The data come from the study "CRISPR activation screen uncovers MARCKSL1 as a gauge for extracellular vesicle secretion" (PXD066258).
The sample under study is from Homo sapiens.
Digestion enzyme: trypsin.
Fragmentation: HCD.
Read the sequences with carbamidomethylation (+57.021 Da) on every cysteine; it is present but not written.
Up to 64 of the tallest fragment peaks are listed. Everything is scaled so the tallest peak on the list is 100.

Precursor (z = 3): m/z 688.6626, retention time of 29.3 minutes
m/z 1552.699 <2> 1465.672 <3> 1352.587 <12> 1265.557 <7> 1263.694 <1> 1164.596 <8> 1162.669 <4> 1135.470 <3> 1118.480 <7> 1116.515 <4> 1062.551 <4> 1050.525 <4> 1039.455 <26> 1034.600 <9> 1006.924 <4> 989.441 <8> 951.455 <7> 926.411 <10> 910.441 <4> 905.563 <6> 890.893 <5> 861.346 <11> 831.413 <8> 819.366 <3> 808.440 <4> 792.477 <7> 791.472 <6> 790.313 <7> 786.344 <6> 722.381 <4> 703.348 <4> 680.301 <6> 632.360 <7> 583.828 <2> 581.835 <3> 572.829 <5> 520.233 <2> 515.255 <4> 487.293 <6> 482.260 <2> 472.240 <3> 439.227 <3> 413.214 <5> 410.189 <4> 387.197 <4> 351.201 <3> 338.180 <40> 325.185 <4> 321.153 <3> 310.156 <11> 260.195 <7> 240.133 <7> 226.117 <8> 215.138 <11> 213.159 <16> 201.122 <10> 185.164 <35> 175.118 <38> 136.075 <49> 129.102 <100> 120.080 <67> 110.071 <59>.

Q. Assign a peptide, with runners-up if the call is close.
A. VLANNSLSFEKAYCEYR [99%]

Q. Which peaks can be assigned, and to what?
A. 120.08 (imm F); 136.08 (imm Y); 175.12 (y1); 185.16 (a2); 201.12 (internal SL); 213.16 (b2); 321.15 (y2-NH3); 338.18 (y2); 413.21 (internal LANN); 790.31 (y5); 861.35 (y6); 890.89 (y14++); 926.41 (y15++); 989.44 (y7); 1118.48 (y8); 1265.56 (y9); 1352.59 (y10); 1465.67 (y11); 1552.70 (y12)